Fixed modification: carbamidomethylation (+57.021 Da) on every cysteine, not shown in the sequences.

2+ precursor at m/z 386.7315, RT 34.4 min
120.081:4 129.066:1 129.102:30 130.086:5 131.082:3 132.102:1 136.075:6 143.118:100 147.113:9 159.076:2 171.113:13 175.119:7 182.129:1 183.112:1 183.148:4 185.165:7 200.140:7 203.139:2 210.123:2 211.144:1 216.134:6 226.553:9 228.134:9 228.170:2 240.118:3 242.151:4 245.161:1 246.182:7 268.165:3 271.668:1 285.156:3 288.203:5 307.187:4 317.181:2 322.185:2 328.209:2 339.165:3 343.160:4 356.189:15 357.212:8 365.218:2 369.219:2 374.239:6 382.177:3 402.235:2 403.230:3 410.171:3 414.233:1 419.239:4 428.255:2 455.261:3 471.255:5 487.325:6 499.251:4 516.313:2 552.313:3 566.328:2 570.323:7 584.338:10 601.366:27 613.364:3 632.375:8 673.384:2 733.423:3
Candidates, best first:
1. IGDGKVLA - 95%
Mass error: -0.8 ppm; Explained intensity: 37%; Source protein: ATP-dependent protease subunit HslV (hslV, H9UC29); Organism: Fervidobacterium pennivorans; Precursor neutral mass: 771.448 Da; Peptide ends: one end was not made by the enzyme; Residues the ladder does not order: I1-G2, L7-A8
Fragment matches: a2 at 143.118; b2 at 171.113; y2 at 203.139; b4 at 343.160; b5 at 471.255; y5 at 487.325; b6-H2O at 552.313; b6 at 570.323; y6-H2O at 584.338

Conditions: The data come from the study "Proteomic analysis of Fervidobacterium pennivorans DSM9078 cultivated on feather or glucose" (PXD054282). Organism of origin: Fervidobacterium pennivorans DSM 9078. The sample: strain: DSM 9078; genome: CP003260. Proteins were subjected to digestion with trypsin. The peptides were measured on Orbitrap Exploris 480.